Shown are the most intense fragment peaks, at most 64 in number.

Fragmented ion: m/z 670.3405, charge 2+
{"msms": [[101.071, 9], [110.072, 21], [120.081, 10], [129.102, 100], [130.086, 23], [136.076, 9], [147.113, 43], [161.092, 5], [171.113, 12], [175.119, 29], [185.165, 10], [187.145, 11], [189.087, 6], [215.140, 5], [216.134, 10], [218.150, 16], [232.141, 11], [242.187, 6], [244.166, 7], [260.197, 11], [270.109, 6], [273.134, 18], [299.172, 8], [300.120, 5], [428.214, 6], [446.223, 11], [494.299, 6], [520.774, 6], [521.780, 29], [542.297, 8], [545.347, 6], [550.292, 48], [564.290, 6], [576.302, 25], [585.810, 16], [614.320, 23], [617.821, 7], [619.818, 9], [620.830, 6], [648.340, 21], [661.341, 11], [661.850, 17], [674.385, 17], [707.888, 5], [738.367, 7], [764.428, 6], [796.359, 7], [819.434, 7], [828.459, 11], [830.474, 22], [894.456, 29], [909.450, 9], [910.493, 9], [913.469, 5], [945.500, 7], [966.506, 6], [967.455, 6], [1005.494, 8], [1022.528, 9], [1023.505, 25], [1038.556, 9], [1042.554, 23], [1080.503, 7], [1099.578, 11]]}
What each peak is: 147.113 (y1), 260.197 (y2), 494.299 (y4), 738.367 (y6), 894.456 (y8), 1023.505 (y9), 576.302 (y10++), 619.818 (y11++), 189.087 (b2), 446.223 (b4), 129.102 (y1-H2O), 130.086 (y1-NH3), 242.187 (y2-H2O), 819.434 (y7-H2O), 1005.494 (y9-H2O), 299.172 (b3-H2O), 428.214 (b4-H2O), 161.092 (a2), 661.341 (parent-H2O++), 120.081 (imm(F))
Candidate: TSKEGVDESFIK, probability 99%
Error: -0.2 ppm
Matched intensity: 39%
Bonds covered: 8 of 11
From protein: HEAT repeat-containing protein 1 (HEATR1, Q9H583)
Position in protein: 508-519
Organism: Homo sapiens
Precursor neutral mass: 1338.666 Da
Stretches of unproven order: G5-V6, D7-E8, S9-F10

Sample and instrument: The study covers Homo sapiens and Mus musculus. The digesting enzyme was trypsin. The spectra were recorded on Q Exactive.